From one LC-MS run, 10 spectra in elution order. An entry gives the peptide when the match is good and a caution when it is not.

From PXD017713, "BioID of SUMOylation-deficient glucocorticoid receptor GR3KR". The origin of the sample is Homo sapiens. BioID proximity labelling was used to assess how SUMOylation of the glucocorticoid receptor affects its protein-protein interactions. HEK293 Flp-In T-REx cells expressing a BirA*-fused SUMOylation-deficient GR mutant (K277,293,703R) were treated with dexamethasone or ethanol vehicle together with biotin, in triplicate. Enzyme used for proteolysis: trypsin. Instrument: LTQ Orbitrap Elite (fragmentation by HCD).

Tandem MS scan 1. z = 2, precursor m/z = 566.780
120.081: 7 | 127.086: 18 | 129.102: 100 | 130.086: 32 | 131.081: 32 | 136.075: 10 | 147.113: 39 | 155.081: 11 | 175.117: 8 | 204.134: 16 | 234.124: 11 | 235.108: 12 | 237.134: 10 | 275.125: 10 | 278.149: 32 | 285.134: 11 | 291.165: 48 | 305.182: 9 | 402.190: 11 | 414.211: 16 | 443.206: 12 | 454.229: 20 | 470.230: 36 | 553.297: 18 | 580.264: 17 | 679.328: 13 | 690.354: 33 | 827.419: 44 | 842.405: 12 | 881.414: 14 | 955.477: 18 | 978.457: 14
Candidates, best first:
1) [Carbamidomethyl]-TFHHVYSGK (70%)
Peak assignments: 129.102 (y1-H2O), 291.165 (y3), 827.419 (y7), 147.113 (y1), 690.354 (y6), 278.149 (a2), 130.086 (y1-NH3), 131.081 (a1), 454.229 (y4), 553.297 (y5), 580.264 (b4), 414.211 (y7(2+)), 204.134 (y2), 679.328 (b5), 443.206 (b3), 842.405 (b6), 285.134 (int FH), 275.125 (int HH), 237.134 (int HV), 136.075 (immonium Y), 120.081 (immonium F)

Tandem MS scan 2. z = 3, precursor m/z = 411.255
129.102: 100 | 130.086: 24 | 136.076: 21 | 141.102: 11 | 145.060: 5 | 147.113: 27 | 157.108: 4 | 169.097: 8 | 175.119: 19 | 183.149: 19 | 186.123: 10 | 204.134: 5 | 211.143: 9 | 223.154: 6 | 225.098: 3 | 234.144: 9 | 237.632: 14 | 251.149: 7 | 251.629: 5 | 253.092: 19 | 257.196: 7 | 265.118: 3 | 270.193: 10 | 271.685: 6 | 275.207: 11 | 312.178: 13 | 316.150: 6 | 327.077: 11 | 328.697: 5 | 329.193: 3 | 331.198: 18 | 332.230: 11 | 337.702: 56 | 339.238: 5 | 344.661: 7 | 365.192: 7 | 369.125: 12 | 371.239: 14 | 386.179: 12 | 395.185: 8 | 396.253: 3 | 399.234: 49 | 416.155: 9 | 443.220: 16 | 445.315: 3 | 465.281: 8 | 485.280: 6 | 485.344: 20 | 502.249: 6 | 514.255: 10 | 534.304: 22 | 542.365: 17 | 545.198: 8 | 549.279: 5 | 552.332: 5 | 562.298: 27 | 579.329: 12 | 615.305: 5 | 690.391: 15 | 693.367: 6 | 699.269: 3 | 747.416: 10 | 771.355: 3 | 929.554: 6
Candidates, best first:
1) RLEYKPIK[Carbamidomethyl]K (60%)
2) RLEYK[Carbamidomethyl]PIKK (5%)
The peaks do not settle the modification site.
Peak assignments for the first candidate: 129.102 (y1-H2O), 399.234 (b3), 562.298 (b4), 147.113 (y1), 130.086 (y1-NH3), 534.304 (a4), 136.076 (immonium Y), 542.365 (y4), 690.391 (b5), 371.239 (a3), 332.230 (y2), 270.193 (b2), 271.685 (y4(2+)), 339.238 (int KPI), 445.315 (y3)

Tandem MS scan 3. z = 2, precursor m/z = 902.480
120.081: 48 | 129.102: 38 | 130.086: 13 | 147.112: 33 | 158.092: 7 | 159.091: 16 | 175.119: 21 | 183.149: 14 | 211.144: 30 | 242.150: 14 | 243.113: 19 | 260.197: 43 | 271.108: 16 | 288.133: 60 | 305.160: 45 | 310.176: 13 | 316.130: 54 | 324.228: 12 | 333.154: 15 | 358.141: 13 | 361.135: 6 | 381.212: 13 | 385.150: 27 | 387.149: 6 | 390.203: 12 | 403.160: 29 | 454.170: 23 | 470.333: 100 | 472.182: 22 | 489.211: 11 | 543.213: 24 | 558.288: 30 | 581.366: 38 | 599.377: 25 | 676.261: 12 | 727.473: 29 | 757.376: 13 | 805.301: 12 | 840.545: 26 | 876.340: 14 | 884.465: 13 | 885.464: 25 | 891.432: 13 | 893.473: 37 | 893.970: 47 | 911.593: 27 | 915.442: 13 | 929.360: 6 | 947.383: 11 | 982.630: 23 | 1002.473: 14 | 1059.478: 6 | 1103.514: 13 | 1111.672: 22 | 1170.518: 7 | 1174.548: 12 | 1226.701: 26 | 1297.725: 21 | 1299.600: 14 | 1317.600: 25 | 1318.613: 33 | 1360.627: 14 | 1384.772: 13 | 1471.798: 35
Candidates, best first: not identified

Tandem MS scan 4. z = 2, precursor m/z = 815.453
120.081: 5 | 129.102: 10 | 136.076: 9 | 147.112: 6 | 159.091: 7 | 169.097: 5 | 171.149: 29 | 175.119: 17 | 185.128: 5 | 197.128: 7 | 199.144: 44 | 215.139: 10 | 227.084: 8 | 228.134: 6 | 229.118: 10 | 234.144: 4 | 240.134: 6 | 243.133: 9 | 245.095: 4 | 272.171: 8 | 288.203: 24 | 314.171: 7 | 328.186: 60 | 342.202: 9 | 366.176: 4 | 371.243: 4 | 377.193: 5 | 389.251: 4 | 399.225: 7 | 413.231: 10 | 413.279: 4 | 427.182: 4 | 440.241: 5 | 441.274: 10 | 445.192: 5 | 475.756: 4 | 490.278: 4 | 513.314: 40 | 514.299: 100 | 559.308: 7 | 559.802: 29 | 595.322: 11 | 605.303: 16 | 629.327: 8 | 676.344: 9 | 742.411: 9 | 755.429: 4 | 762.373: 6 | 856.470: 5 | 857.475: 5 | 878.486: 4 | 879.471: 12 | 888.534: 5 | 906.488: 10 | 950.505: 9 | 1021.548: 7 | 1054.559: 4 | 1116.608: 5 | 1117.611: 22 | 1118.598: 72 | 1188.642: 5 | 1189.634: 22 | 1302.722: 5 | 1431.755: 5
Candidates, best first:
1) VVEIAPAAHLDPQ[Deamidated]LR (98%)
Theoretical neutral mass: 1628.8886 Da
Share of listed intensity explained: 71%
Cleavages seen: 12 of 14
Peak assignments: 514.299 (y4), 1118.598 (y10), 328.186 (b3), 199.144 (b2), 171.149 (a2), 559.802 (y10(2+)), 288.203 (y2), 1189.634 (y11), 175.119 (y1), 605.303 (int PAAHLD), 879.471 (y7), 595.322 (y11(2+)), 215.139 (int EI-CO), 229.118 (int VE), 441.274 (b4), 742.411 (y6), 950.505 (y8), 342.202 (int VEI), 243.133 (int EI), 629.327 (y5), 314.171 (int EIA), 1021.548 (y9), 240.134 (int APA), 440.241 (y7(2+)), 377.193 (int PAAH), 1302.722 (y12), 185.128 (int IA), 169.097 (int AP), 1116.608 (b11), 1431.755 (y13), 366.176 (int HLD), 475.756 (y8(2+)), 490.278 (int PAAHL), 413.279 (a4)

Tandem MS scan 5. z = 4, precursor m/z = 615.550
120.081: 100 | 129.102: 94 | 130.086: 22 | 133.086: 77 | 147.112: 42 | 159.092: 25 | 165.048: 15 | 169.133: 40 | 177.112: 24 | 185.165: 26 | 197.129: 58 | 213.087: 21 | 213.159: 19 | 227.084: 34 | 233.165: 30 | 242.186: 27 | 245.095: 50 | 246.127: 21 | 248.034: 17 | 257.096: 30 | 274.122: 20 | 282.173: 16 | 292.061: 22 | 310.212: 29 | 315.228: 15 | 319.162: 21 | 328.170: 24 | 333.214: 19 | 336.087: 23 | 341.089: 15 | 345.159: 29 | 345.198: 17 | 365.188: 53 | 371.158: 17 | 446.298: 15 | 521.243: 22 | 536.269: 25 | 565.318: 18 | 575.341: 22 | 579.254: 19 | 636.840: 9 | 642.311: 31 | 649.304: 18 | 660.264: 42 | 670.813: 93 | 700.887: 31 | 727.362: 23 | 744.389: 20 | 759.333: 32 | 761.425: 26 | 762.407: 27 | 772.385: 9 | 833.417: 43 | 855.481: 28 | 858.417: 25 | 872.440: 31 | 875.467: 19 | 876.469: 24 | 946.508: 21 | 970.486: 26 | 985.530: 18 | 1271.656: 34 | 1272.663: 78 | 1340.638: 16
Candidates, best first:
1) C[Carbamidomethyl]LAAEDVVFIGPDTHAIQAMGDK picked at isotope +1 (99%)
Theoretical neutral mass: 2457.1668 Da
Share of listed intensity explained: 39%
Cleavages seen: 15 of 22
Peak assignments: 120.081 (immonium F), 129.102 (y1-H2O), 670.813 (y13(2+)), 833.417 (y8), 660.264 (b6), 147.112 (y1), 759.333 (b7), 642.311 (y12(2+)), 345.159 (b3), 970.486 (y9), 858.417 (b8), 536.269 (y10(2+)), 727.362 (y14(2+)), 130.086 (y1-NH3), 521.243 (y5), 246.127 (a2), 319.162 (y3), 274.122 (b2), 649.304 (y6), 371.158 (int GPDT), 1340.638 (y13)

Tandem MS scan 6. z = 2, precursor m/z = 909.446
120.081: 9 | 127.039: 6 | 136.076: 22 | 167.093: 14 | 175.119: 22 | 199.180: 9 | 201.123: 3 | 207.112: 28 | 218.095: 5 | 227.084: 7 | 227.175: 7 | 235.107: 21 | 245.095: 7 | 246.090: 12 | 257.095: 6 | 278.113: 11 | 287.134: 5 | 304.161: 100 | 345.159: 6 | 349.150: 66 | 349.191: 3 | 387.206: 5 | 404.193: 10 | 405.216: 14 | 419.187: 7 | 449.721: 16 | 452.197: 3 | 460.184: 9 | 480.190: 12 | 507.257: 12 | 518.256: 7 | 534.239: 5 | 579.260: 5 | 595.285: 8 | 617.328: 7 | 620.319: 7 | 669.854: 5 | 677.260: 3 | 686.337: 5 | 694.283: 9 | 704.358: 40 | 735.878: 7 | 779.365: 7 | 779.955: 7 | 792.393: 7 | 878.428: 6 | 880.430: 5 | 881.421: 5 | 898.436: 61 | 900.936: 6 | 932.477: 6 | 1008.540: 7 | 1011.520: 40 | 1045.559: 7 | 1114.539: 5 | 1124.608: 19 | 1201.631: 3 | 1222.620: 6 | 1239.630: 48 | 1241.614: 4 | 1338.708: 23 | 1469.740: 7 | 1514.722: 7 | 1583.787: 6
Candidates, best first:
1) AYNMVDIIH[Carbamidomethyl]SVVDER (90%)
Theoretical neutral mass: 1816.8778 Da
Share of listed intensity explained: 79%
Cleavages seen: 13 of 14
Peak assignments: 304.161 (y2), 349.150 (b3), 898.436 (y7), 1239.630 (y10), 704.358 (y6), 1011.520 (y8), 207.112 (a2), 1338.708 (y11), 175.119 (y1), 136.076 (immonium Y), 235.107 (b2), 1124.608 (y9), 449.721 (y7(2+)), 480.190 (b4), 246.090 (int NM), 278.113 (int YN), 199.180 (int II-CO), 460.184 (int NMVD), 694.283 (b6), 792.393 (y13(2+)), 1514.722 (b13), 227.175 (int II), 620.319 (y10(2+)), 617.328 (y5), 518.256 (y4), 419.187 (y3), 1469.740 (y12), 1583.787 (y13), 345.159 (int NMV), 900.936 (precursor-NH3(2+)), 669.854 (y11(2+)), 218.095 (int NM-CO), 579.260 (b5), 287.134 (y2-NH3), 880.430 (y7-H2O), 1114.539 (b9), 452.197 (a4), 677.260 (b6-NH3)

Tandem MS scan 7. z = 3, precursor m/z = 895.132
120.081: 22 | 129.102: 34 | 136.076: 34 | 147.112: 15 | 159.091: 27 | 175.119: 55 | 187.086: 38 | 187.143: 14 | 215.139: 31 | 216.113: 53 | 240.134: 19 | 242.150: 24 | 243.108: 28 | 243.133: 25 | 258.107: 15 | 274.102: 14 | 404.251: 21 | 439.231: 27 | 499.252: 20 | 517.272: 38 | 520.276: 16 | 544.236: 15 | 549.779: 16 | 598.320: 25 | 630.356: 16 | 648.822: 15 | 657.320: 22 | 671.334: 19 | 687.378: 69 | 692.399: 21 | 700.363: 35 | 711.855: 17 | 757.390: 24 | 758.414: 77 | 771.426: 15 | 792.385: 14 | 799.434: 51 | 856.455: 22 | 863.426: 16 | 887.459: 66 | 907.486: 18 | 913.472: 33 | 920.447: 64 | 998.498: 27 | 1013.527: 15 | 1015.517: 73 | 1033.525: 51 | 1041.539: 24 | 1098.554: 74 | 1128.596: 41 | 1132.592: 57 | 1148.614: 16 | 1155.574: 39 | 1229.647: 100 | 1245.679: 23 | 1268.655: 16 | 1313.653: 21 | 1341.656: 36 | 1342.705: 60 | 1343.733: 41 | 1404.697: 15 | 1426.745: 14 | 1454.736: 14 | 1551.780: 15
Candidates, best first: no peptide assigned

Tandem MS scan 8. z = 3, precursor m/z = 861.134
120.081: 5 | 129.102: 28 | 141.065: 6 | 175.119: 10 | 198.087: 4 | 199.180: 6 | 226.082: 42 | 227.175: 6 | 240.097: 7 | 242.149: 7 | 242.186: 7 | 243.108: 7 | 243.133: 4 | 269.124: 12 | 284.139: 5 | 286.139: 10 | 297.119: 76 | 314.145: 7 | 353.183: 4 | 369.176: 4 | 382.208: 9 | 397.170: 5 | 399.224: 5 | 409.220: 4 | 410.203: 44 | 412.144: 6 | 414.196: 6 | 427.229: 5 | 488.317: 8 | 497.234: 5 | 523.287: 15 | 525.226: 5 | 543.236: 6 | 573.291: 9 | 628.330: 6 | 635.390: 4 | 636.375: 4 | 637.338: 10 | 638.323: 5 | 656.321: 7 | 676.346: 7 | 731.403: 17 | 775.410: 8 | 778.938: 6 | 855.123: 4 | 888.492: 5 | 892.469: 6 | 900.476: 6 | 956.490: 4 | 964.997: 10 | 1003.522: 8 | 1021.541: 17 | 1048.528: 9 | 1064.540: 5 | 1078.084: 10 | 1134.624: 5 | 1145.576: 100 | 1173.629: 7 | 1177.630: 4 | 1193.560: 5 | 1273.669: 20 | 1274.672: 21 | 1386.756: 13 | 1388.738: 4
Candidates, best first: no confident match

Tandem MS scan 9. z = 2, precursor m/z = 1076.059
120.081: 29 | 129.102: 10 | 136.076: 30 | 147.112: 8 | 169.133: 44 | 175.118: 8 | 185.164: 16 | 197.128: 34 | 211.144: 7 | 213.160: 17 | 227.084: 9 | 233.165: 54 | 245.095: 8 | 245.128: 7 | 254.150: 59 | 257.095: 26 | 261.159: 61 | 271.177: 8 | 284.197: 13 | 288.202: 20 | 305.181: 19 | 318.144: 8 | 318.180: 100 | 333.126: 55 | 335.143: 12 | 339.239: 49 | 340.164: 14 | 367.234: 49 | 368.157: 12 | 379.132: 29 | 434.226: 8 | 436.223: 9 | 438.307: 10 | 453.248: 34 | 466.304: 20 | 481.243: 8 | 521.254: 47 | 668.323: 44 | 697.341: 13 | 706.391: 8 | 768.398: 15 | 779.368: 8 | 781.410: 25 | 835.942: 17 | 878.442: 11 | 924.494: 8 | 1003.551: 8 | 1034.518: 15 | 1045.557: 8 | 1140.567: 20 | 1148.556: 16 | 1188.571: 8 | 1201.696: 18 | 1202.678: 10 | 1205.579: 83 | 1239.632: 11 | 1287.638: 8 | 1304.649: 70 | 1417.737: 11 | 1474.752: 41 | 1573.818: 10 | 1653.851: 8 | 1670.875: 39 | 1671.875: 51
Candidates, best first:
1) IFGYPVGIVGNN[Ammonia-loss]GVLFSESAK (55%)
2) IFGYPVGIVGN[Ammonia-loss]NGVLFSESAK (15%)
The peaks do not settle the modification site.
Peak assignments for the first candidate: 318.180 (b3), 1205.579 (y12), 1304.649 (y13), 261.159 (b2), 254.150 (int PVG), 233.165 (a2), 1671.875 (y17 iso1), 367.234 (int PVGI), 521.254 (y5), 169.133 (int PV-CO), 668.323 (y6), 1474.752 (y15), 1670.875 (y17), 197.128 (int PV), 453.248 (a4), 136.076 (immonium Y), 120.081 (immonium F), 781.410 (y7), 466.304 (int PVGIV), 305.181 (y3), 213.160 (int IV), 835.942 (y17(2+)), 1148.556 (y11), 185.164 (int IV-CO), 1034.518 (y10), 368.157 (int FGY), 1417.737 (y14), 1573.818 (y16), 129.102 (y1-H2O), 147.112 (y1), 1003.551 (b10), 318.144 (int GYP), 481.243 (b4), 1653.851 (y17-NH3), 434.226 (y4)

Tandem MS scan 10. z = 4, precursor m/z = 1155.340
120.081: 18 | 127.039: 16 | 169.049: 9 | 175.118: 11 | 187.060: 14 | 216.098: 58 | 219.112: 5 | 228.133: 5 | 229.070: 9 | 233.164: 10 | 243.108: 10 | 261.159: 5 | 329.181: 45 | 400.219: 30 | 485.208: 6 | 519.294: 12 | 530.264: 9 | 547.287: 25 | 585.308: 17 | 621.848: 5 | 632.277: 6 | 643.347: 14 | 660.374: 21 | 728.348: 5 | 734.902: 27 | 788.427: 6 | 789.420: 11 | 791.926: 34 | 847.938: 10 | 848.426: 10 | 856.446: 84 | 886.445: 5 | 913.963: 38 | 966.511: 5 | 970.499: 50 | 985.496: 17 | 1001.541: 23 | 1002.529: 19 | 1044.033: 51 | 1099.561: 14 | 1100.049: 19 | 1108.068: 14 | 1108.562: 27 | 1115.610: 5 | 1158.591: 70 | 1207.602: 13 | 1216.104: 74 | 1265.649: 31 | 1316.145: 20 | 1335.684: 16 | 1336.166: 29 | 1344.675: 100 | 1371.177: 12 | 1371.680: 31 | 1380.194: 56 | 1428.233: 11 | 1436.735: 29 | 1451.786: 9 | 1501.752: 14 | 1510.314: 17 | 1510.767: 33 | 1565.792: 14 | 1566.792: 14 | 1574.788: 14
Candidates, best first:
1) TNIAFLQ[Deamidated]NVLNNQQFLAGTVDTQFIDENPELFQLRPAQNR (40%)
2) TNIAFLQN[Deamidated]VLNNQQFLAGTVDTQFIDENPELFQLRPAQNR (30%)
3) TNIAFLQNVLNNQQ[Deamidated]FLAGTVDTQFIDENPELFQLRPAQNR (10%)
4) TNIAFLQNVLNNQQFLAGTVDTQFIDENPELFQLRPAQNR picked at isotope +1 (10%)
Peak assignments for the first candidate: 1344.675 (y23(2+)), 856.446 (y14(2+)), 1216.104 (y20(2+)), 1158.591 (y19(2+)), 216.098 (b2), 1380.194 (y24(2+)), 1044.033 (y17(2+)), 970.499 (y16(2+)), 329.181 (b3), 913.963 (y15(2+)), 791.926 (y13(2+)), 1371.680 (y24-NH3(2+)), 1265.649 (y21(2+)), 400.219 (b4), 1436.735 (y25(2+)), 1336.166 (y23-NH3(2+)), 734.902 (y12(2+)), 1108.562 (y18(2+) iso1), 547.287 (b5), 660.374 (b6), 1316.145 (y22(2+)), 1002.529 (b9), 120.081 (immonium F), 985.496 (b9-NH3), 585.308 (y5), 1335.684 (y23-H2O(2+)), 643.347 (b6-NH3), 1108.068 (y18(2+)), 1099.561 (y18-NH3(2+)), 1501.752 (y26-NH3(2+)), 1207.602 (y20-NH3(2+)), 1371.177 (y24-H2O(2+)), 519.294 (a5), 789.420 (b7), 1428.233 (y25-NH3(2+)), 175.118 (y1), 233.164 (int FL-CO), 243.108 (int NQ), 847.938 (y14-NH3(2+)), 530.264 (b5-NH3), 1451.786 (y12-NH3), 485.208 (int NNQQ), 219.112 (int AF), 261.159 (int FL), 1115.610 (b10), 621.848 (y10(2+)), 228.133 (int NI)